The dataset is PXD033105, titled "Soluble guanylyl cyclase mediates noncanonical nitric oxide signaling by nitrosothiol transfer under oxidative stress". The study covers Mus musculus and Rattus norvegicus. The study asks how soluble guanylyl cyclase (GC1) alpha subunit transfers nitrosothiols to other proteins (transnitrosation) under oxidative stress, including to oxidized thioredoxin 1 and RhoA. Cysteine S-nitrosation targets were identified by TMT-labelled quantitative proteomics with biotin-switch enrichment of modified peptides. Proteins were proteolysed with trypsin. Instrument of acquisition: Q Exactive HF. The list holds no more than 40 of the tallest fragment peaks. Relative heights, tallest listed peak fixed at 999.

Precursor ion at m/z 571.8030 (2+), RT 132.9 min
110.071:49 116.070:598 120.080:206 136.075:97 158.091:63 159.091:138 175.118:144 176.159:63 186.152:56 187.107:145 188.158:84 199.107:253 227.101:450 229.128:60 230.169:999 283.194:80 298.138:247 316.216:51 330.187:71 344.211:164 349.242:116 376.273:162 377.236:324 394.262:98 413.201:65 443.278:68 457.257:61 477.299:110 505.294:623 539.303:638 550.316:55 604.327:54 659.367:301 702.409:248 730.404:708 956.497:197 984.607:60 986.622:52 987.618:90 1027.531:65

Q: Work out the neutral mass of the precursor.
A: From (m/z − 1.00728) × 2 we get 1141.591 Da.

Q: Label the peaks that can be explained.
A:
* 230.169 = whole tag
* 730.404 = b5
* 505.294 = b2
* 116.070 = y1
* 227.101 = internal PE
* 377.236 = b1
* 659.367 = b4
* 199.107 = internal PE-CO
* 702.409 = a5
* 298.138 = y3-H2O
* 120.080 = imm(F)
* 956.497 = b7
* 187.107 = y2
* 349.242 = a1
* 477.299 = a2
* 1027.531 = b8
* 413.201 = y4

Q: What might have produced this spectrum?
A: (tmt)-FQPGAPEAP, probability 99%

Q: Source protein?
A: Mitogen-activated protein kinase 3 (Mapk3, P21708, Rattus norvegicus), residues 372 to 380.

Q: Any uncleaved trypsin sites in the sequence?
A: Count: 0.